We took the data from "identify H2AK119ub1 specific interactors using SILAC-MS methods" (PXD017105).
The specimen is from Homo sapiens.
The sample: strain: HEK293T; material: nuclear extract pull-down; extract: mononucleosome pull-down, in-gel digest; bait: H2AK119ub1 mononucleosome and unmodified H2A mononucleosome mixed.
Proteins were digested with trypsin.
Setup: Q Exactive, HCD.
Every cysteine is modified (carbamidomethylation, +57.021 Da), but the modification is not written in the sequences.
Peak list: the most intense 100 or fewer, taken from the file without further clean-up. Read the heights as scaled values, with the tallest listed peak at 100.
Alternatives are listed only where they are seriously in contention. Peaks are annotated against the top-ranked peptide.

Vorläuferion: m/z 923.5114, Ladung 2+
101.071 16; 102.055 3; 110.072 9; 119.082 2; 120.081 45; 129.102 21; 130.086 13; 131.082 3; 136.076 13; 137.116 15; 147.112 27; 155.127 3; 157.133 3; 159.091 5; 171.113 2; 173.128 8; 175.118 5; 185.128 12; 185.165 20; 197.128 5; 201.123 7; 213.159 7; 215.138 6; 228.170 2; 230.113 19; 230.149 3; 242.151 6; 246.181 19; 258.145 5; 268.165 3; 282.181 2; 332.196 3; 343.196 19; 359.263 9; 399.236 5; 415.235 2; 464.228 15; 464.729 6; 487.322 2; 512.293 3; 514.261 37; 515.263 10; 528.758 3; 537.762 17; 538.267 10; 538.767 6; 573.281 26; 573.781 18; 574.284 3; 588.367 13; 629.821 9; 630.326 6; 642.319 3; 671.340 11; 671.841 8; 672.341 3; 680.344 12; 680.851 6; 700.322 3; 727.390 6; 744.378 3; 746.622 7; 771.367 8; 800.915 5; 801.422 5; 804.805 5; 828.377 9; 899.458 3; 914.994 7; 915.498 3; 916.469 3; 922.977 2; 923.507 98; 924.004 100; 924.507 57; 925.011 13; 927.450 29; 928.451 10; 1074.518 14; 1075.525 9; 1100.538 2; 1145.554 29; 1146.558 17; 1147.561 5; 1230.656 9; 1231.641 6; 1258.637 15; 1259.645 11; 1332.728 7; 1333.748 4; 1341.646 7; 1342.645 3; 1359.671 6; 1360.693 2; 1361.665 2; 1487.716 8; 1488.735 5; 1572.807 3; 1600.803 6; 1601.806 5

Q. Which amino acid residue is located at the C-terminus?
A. That is lysine (K).

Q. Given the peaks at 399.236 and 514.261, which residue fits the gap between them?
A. The gap equals 115.025 and corresponds to aspartate (D), which has a residue mass of 115.027.

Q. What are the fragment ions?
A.
y(1)+ +K: 147.112
y(2)+ +V: 246.181
y(3)+ +L: 359.263
y(4)+ +Q: 487.322
y(5)+ +T: 588.367
b(3)+ +RLE: 399.236
b(4)+ +D: 514.261
b(6)+ +GA: 642.319
b(7)+ +E: 771.367
b(8)+ +G: 828.377
b(9)+ +V: 927.450
b(9)++: 464.228
b(10)+ +F: 1074.518
b(10)++: 537.762
b(11)+ +A: 1145.554
b(11)++: 573.281
b(12)+ +I: 1258.637
b(12)++: 629.821
b(13)+ +T: 1359.671
b(13)++: 680.344
b(14)++ +Q: 744.378
b(15)++ +L: 800.915
y(1)-H2O+: 129.102
y(1)-NH3+: 130.086
y(2)-H2O+: 228.170
b(10)-H2O++: 528.758
b(13)-H2O++: 671.340
a(9)+: 899.458
precursor-NH3++: 914.994
precursor++: 923.507
int(AI-CO): 157.133
int(AI): 185.128
int(LV-CO): 185.165
int(IT-H2O): 197.128
int(LV): 213.159
int(IT): 215.138
int(TQ): 230.113
int(QL): 242.151
int(FAI): 332.196
int(ITQ): 343.196
imm Q: 101.071
imm E: 102.055
imm F: 120.081
b(9)++ isotope: 464.729
b(4)+ isotope: 515.263
b(10)++ isotope: 538.267
b(10)++ 2nd isotope: 538.767
b(11)++ isotope: 573.781
b(11)++ 2nd isotope: 574.284
b(12)++ isotope: 630.326
b(13)-H2O++ isotope: 671.841
b(13)-H2O++ 2nd isotope: 672.341
b(13)++ isotope: 680.851
b(15)++ isotope: 801.422
precursor-NH3++ isotope: 915.498
precursor++ isotope: 924.004
precursor++ 2nd isotope: 924.507
precursor++ 3rd isotope: 925.011
b(9)+ isotope: 928.451
b(10)+ isotope: 1075.525
b(11)+ isotope: 1146.558
b(11)+ 2nd isotope: 1147.561
b(12)+ isotope: 1259.645

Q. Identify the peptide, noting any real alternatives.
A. RLEDGAEGVFAITQLVK [0.99]